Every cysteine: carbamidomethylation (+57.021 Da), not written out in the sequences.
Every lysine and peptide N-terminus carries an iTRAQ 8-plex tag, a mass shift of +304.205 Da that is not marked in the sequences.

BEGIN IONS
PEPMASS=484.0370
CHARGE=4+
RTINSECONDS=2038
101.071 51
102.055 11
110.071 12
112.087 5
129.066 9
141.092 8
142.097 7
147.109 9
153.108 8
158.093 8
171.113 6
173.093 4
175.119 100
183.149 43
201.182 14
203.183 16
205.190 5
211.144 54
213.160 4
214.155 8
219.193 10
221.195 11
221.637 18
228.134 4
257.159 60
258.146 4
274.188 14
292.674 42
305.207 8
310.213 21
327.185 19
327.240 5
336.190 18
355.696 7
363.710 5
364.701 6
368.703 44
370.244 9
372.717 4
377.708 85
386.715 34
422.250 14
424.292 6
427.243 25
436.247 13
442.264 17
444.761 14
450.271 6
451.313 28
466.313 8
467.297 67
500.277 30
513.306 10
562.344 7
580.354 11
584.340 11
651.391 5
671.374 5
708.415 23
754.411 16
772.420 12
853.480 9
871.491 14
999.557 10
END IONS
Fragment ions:
m/z 451.313: y1+ +K
m/z 580.354: y2+ +E
m/z 651.391: y3+ +A
m/z 708.415: y4+ +G
m/z 442.264: b1+ +H
m/z 221.637: b1++
m/z 513.306: b2+ +A
m/z 257.159: b2++
m/z 584.340: b3+ +A
m/z 292.674: b3++
m/z 671.374: b4+ +S
m/z 336.190: b4++
m/z 772.420: b5+ +T
m/z 386.715: b5++
m/z 871.491: b6+ +V
m/z 436.247: b6++
m/z 999.557: b7+ +Q
m/z 500.277: b7++
m/z 562.344: y2-H2O+
m/z 327.185: b4-H2O++
m/z 754.411: b5-H2O+
m/z 377.708: b5-H2O++
m/z 853.480: b6-H2O+
m/z 427.243: b6-H2O++
m/z 129.066: int. GA
m/z 171.113: int. LG
m/z 228.134: int. VQ
m/z 101.071: imm. Q
m/z 102.055: imm. E
m/z 110.071: imm. H
Call: HAASTVQILGAEK
Certainty: very high
Molecular formula: C71[13C]14H145N23[15N]2O25 | Error: -3.4 ppm | Matched intensity: 52% | Cleavages seen: 11 of 12 | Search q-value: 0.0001

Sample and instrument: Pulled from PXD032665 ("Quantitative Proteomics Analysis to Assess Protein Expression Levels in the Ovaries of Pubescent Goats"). organism=Capra hircus. Experimental condition: strain: Anhui white goat; material: ovary; itraq mix: prepubertal and pubertal ovaries. The peptides result from digestion with trypsin. Instrument = Q Exactive HF.